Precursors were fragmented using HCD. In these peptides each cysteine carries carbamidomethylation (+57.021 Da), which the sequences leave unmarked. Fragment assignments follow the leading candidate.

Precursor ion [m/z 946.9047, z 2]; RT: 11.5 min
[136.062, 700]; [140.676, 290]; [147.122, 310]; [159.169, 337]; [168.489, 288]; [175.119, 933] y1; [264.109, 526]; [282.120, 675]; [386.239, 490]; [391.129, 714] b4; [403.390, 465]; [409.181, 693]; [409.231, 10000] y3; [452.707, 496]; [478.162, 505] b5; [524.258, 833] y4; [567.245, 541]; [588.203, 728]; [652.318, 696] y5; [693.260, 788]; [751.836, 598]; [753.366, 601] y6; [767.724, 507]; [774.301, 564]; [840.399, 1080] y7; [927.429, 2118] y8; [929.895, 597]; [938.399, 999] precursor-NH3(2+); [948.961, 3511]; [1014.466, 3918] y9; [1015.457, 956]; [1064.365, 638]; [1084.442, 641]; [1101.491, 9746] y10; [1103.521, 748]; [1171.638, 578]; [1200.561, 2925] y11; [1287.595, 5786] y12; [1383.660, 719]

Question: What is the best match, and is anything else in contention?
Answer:
1) MGSDSQSVSSSSTQDPHR	99%

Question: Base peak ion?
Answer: The ion y3 accounts for m/z 409.231: the last 3 residues (PHR), charge 1+.

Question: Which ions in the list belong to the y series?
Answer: y1, y3, y4, y5, y6, y7, y8, y9, y10, y11 and y12.

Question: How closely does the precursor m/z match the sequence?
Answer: The deviation from the calculated m/z of 946.9056 is -0.9 ppm.